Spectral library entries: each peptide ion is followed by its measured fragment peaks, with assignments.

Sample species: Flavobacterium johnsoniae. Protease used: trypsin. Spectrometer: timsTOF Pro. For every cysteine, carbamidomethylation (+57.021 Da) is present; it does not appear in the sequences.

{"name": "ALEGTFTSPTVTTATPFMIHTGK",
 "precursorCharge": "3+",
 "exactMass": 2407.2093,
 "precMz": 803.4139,
 "peak_mz": [246.140, 305.184, 314.175, 341.148, 399.224, 442.242, 444.248, 465.752, 466.254, 468.240, 486.253, 500.218, 543.756, 555.325, 557.288, 573.301, 587.234, 601.299, 602.305, 604.315, 605.255, 607.270, 619.310, 635.819, 644.819, 645.326, 658.343, 680.347, 686.366, 687.372, 720.351, 721.358, 734.374, 736.028, 759.403, 775.398, 789.380, 801.422, 807.386, 833.436, 836.436, 842.416, 846.440, 863.434, 913.468, 930.489, 1019.515, 1020.035, 1031.532, 1040.032, 1101.570, 1102.577, 1112.534, 1113.058, 1114.047, 1182.589, 1204.647, 1253.623, 1304.668, 1602.820, 1688.878, 1789.917, 1936.987, 2094.041],
 "RelativeIntensity": [60, 68, 59, 118, 57, 230, 169, 146, 161, 69, 87, 73, 97, 148, 69, 83, 65, 64, 83, 58, 56, 59, 74, 215, 55, 84, 64, 70, 80, 87, 56, 67, 90, 55, 66, 57, 193, 98, 143, 245, 55, 68, 56, 69, 76, 1000, 58, 89, 525, 55, 103, 196, 100, 61, 94, 101, 73, 104, 226, 197, 242, 230, 224, 175],
 "ann": ["", "y3", "b3", "", "internal-PTVT", "y4", "", "y8(2+)", "y8(2+) iso1", "", "", "", "", "y5", "", "", "", "b6-H2O", "y11(2+)", "", "", "", "b6", "", "", "", "", "", "y6", "", "b7", "", "", "", "", "", "b8-H2O", "y15(2+)", "b8", "y7", "y16-NH3(2+)", "", "", "", "y8-NH3", "y8", "y19(2+)", "", "y9", "", "", "y10", "y21(2+)", "", "", "", "", "", "y12", "", "y16", "y17", "y18", ""]}
Chance of being right: 99%

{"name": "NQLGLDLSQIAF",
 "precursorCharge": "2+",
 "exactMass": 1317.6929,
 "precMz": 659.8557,
 "peak_mz": [237.122, 243.106, 339.171, 356.189, 367.229, 389.215, 391.211, 407.226, 412.219, 413.217, 424.181, 426.191, 483.286, 509.266, 524.768, 526.292, 530.311, 541.797, 550.255, 565.285, 579.358, 581.330, 583.341, 604.316, 606.291, 607.274, 624.308, 628.319, 631.339, 641.325, 643.327, 644.376, 664.374, 668.343, 677.297, 682.376, 709.390, 720.337, 723.409, 726.410, 727.414, 735.396, 737.450, 748.409, 754.407, 823.423, 840.416, 840.455, 841.456, 841.484, 903.034, 925.518, 934.456, 951.486, 953.487, 961.441, 969.500, 1023.517, 1040.533, 1064.586, 1078.592, 1082.594, 1154.628, 1319.706],
 "RelativeIntensity": [91, 173, 74, 95, 100, 87, 78, 76, 235, 97, 100, 205, 78, 104, 87, 562, 115, 102, 81, 105, 89, 307, 91, 107, 129, 74, 249, 102, 74, 280, 230, 125, 79, 97, 99, 120, 118, 78, 87, 89, 112, 83, 104, 107, 489, 291, 138, 117, 126, 84, 84, 102, 102, 244, 110, 74, 110, 79, 92, 83, 105, 91, 79, 1000],
 "ann": ["y2", "b2", "b3-NH3", "b3", "", "", "", "", "", "b4", "", "", "", "b5-NH3", "", "b5", "", "", "", "", "", "", "", "", "", "", "b6-NH3", "", "", "b6", "", "", "", "", "", "", "", "", "", "a7", "", "", "", "", "b7", "b8-H2O", "", "", "b8", "", "", "", "", "b9-H2O", "", "", "b9", "", "", "b10-H2O", "", "b10", "", ""]}
Chance of being right: 99%

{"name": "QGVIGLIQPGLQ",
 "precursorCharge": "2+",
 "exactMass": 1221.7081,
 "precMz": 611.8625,
 "peak_mz": [240.172, 261.165, 268.164, 284.198, 317.181, 338.244, 352.204, 353.219, 369.213, 379.190, 380.230, 381.209, 397.203, 399.241, 412.300, 414.232, 427.234, 438.237, 440.292, 441.292, 455.260, 456.271, 483.283, 498.353, 506.299, 517.275, 524.284, 540.320, 540.349, 542.295, 550.330, 552.325, 555.196, 565.312, 567.332, 568.301, 568.344, 582.362, 583.352, 603.818, 621.321, 636.354, 653.432, 663.396, 678.400, 679.411, 681.421, 682.422, 697.405, 698.457, 710.415, 763.477, 791.481, 792.473, 807.489, 809.472, 810.510, 938.569, 952.511, 964.547, 995.554, 996.565, 1059.631, 1076.641],
 "RelativeIntensity": [46, 50, 65, 44, 44, 45, 52, 89, 46, 41, 70, 44, 60, 44, 46, 1000, 43, 259, 46, 68, 75, 52, 88, 74, 67, 79, 280, 46, 48, 169, 41, 69, 43, 44, 44, 42, 178, 43, 46, 59, 42, 52, 49, 123, 41, 77, 103, 131, 52, 86, 48, 44, 123, 151, 41, 106, 72, 52, 43, 57, 83, 86, 42, 48],
 "ann": ["", "", "internal-PGL", "internal-IGL", "y3", "", "", "", "", "", "b4-H2O", "b4-NH3", "y4-NH3", "", "", "y4", "", "b5-NH3", "", "", "b5", "", "", "", "", "", "", "", "a6", "y5", "b6-H2O", "", "", "", "", "", "b6", "", "", "", "", "", "a7", "", "", "", "b7", "", "", "", "", "", "b8-H2O", "", "", "b8", "", "y9", "", "", "", "", "b11-NH3", "b11"]}
Chance of being right: 99%